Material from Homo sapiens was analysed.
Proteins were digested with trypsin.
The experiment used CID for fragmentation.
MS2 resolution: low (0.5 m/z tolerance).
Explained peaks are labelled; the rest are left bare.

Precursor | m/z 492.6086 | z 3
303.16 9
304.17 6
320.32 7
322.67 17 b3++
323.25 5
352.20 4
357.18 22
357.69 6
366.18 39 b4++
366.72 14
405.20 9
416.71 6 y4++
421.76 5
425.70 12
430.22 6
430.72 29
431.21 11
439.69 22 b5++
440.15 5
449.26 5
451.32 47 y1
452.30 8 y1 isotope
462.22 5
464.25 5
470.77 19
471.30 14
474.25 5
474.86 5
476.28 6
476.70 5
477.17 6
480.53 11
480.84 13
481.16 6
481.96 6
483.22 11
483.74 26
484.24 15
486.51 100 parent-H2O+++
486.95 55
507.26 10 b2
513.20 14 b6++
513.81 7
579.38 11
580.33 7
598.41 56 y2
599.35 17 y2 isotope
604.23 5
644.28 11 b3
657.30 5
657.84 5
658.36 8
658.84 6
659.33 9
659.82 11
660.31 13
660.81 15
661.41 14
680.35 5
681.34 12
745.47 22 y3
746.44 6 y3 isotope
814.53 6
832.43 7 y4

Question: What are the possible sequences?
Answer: [TMTpro]-SDHSFFK[TMTpro], probability 0.95

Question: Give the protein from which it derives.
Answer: HLA class II histocompatibility antigen, DQ alpha 1 chain (HLA-DQA1, P01909), residues 166 to 172 (other genes whose proteins hold it: 1).

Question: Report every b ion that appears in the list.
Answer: b2, b3, b4, b5 and b6.